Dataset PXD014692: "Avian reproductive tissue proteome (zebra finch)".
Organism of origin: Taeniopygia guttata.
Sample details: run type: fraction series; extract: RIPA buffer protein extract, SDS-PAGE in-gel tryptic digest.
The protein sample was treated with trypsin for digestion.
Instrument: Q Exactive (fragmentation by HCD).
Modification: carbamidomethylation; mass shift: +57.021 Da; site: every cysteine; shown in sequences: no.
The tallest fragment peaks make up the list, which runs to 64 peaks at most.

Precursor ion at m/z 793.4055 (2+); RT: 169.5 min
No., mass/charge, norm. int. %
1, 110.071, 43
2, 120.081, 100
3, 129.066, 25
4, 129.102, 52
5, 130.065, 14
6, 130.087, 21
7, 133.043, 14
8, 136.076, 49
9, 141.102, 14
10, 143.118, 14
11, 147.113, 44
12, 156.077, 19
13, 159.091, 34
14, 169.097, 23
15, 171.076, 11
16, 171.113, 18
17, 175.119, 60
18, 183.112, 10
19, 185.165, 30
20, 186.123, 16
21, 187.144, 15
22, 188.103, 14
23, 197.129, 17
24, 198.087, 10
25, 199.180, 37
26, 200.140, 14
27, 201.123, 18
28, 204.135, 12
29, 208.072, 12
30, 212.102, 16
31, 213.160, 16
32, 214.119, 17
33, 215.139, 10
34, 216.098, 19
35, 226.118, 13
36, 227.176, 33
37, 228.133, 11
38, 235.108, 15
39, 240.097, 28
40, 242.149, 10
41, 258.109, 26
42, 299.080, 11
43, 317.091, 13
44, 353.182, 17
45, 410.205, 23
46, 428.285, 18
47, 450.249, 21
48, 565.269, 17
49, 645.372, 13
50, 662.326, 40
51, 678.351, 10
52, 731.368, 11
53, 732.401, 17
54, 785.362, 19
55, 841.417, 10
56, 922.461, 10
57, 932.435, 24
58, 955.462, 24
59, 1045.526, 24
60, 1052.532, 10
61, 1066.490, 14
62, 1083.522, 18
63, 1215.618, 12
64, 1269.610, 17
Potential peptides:
1. EQLGLLFSSYDSVK - 0.90
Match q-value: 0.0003
Observed mass: 1584.796 Da
Identified fragments: 120.081 Imm-F; 129.102 y1-H2O; 136.076 Imm-Y; 147.113 y1; 240.097 b2-H2O; 258.109 b2; 932.435 y8; 1045.526 y9; 410.205 b4-H2O; 130.087 y1-NH3; 785.362 y7; 353.182 b3-H2O; 1215.618 y11